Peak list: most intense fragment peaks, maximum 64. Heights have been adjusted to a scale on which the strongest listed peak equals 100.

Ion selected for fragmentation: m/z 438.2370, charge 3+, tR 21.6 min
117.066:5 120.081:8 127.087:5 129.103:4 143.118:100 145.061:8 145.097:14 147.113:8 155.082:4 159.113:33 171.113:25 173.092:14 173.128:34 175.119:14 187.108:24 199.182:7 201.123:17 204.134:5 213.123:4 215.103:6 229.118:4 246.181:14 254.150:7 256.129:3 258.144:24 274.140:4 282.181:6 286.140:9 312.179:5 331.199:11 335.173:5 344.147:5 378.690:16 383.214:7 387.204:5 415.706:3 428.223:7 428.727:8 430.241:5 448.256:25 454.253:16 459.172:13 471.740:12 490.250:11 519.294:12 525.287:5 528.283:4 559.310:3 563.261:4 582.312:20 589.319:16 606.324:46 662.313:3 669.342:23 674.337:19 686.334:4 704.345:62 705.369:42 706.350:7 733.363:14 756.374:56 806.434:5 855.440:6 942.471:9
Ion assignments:
175.119  y1+
312.179  y2+
383.214  y3+
454.253  y4+
525.287  y5+
582.312  y6+
669.342  y7+
335.173  y7++
756.374  y8+
378.690  y8++
855.440  y9+
428.223  y9++
942.471  y10+
471.740  y10++
528.283  y11++
145.061  b2+
258.144  b3+
117.066  a2+
256.129  int. SVS-H2O
274.140  int. SVS
What it could be:
1. SGLLSVSSGAAAHR | 99%
Calculated mass: 1311.6895 Da; Intensity explained: 27%; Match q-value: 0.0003; Measured neutral mass: 1311.689 Da

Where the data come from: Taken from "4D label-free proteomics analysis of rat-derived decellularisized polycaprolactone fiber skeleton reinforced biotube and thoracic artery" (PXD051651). Species sampled: Rattus norvegicus. Recorded for this sample: material: decellularized polycaprolactone fiber reinforced biotube. For digestion, trypsin was used. The instrument was Orbitrap Fusion, and the fragmentation method was HCD.